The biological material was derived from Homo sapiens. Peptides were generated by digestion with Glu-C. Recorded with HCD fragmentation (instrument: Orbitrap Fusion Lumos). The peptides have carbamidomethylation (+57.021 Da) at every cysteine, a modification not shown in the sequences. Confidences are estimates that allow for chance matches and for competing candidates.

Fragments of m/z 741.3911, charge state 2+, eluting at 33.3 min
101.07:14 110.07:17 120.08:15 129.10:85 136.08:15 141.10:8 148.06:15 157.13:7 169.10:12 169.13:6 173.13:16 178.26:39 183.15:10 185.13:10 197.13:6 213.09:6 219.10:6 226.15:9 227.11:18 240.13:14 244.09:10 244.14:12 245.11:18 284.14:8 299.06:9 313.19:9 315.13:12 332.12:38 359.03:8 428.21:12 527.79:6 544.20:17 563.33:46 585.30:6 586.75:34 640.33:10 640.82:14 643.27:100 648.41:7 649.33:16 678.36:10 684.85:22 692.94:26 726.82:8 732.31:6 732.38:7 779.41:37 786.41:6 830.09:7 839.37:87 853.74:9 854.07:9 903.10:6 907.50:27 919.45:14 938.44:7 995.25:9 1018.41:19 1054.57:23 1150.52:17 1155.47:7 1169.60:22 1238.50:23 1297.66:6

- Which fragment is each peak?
  y4 = 563.33, y5 = 678.36, y6 = 779.41, y7 = 907.50, y8 = 1054.57, y8++ = 527.79, y9 = 1169.60, y9++ = 585.30, y10 = 1297.66, y10++ = 649.33, y11++ = 684.85, b2 = 185.13, b3 = 313.19, b4 = 428.21, b8 = 919.45, y10-H2O++ = 640.33, y10-NH3++ = 640.82, b7-H2O = 786.41, a2 = 157.13, prec-H2O++ = 732.38, int(AQD) = 315.13, imm. Q = 101.07, imm. F = 120.08

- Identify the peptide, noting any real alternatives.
  * IAQDFKTDLRFQ (prob. 0.99)

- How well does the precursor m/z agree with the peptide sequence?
  Against the calculated m/z of 741.3910, the error is +0.1 ppm.

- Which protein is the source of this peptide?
  Histone H3.3 (H3-3A, P84243), residues 75 to 86 (other genes whose proteins hold it: 3).

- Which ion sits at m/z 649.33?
  The peak at m/z 649.33 is y10++: the last 10 residues (QDFKTDLRFQ), charge 2+.

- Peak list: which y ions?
  y4, y5, y6, y7, y8, y9, y10 and y11.